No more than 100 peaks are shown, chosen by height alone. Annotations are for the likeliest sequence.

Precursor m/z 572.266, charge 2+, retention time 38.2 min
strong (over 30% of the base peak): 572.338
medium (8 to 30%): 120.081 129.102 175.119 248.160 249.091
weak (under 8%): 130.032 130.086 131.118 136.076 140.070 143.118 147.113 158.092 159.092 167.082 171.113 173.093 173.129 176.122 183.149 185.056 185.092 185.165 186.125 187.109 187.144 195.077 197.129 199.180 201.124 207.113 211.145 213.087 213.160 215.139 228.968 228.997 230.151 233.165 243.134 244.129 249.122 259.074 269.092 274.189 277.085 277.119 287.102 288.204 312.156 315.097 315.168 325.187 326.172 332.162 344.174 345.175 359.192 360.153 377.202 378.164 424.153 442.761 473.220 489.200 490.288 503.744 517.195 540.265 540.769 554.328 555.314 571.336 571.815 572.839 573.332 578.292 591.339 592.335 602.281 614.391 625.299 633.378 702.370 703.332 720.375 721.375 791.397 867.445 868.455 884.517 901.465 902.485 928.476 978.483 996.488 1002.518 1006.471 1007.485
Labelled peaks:
147.113: y1 +K
248.160: y2 +T
377.202: y3 +E
490.288: y4 +I
591.339: y5 +T
720.375: y6 +E
867.445: y7 +F
996.488: y8 +E
277.085: b2 +M(+15.99)E
424.153: b3 +F
129.102: y1-H2O
130.086: y1-NH3
230.151: y2-H2O
359.192: y3-H2O
702.370: y6-H2O
978.483: y8-H2O
213.087: b2-CH4SO
259.074: b2-H2O
360.153: b3-CH4SO
489.200: b4-CH4SO
703.332: b6-CH4SO
249.091: a2
540.265: prec-CH4SO^2
187.144: int TI-CO
197.129: int TI-H2O
215.139: int TI
243.134: int IE
249.122: int EF-CO
277.119: int EF
378.164: int FET
473.220: int ETIE
120.081: imm F
540.769: prec-CH4SO^2 isotope
721.375: y6 isotope
868.455: y7 isotope
Best candidate: M(+15.99)EFETIETK (prob. 0.99)
PTMs: oxidation on M1; Formula: C49H78N10O19S; Calculated mass: 1142.5165 Da; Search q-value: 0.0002; Neutral mass: 1142.517 Da; Stretches of unproven order: none

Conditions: Experimental condition: organism: Metallosphaera javensis; material: whole cells; treatment: none (host monoculture). Proteolysis: trypsin. Fragmentation by HCD; spectra measured on Orbitrap Exploris 480.